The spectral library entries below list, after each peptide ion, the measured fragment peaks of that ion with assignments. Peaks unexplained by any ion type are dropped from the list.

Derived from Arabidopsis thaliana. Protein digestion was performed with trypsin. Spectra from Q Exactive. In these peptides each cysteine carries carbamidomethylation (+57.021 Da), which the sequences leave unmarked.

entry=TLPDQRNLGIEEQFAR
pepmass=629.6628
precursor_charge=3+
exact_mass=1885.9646
Peak m/z  RA        assignment
-----------------------------
1062.5610 2         y9+
949.4810  7         y8+
892.4651  5         y7+
836.9222  100       y14++
828.4124  5         y14-NH3++
788.4038  11        y13++
779.3718  15        y6+
761.3614  1         y6-H2O+
730.8802  41        y12++
721.8759  6         y12-H2O++
666.8515  1         y11++
650.3264  6         y5+
521.2811  5         y4+
Estimated confidence: near certain

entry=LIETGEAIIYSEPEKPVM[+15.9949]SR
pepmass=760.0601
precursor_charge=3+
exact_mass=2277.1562
Peak m/z  RA        assignment
-----------------------------
1451.7268 54        y12+
1338.6285 74        y11+
1175.5663 56        y10+
1111.5664 25        y10-CH4SO+
1088.5352 24        y9+
1026.5024 62        y18++
961.9772  41        y17++
959.4946  76        y8+
911.4520  19        y16++
895.4976  23        y8-CH4SO+
818.4085  13        y14++
782.9092  22        y13++
726.3683  100       y12++
669.8216  40        y11++
605.3076  20        y5+
541.3061  9         y5-CH4SO+
480.2487  8         y8++
Estimated confidence: near certain